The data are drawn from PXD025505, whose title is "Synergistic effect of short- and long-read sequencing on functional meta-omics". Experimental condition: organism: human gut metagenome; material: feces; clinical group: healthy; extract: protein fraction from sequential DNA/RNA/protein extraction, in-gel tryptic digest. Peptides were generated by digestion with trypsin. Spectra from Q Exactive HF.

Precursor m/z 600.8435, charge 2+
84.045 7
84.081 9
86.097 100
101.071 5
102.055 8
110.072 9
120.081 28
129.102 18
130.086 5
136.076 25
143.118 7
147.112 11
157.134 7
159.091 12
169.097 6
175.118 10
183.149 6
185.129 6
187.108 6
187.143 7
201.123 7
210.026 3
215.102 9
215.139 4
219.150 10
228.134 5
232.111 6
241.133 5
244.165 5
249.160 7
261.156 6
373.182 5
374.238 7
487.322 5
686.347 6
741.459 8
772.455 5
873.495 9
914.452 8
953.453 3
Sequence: TLGDIDALAALK
ID confidence: 0.55
Alternatives: ITDVLAKSEPK [0.15]
Different peptides fit this precursor.
Identified fragments, assuming the first:
147.112 y1
215.139 b2
686.347 b7
129.102 y1-H2O
130.086 y1-NH3
187.143 a2
244.165 a3
84.081 Imm-K-NH3
86.097 Imm-L/I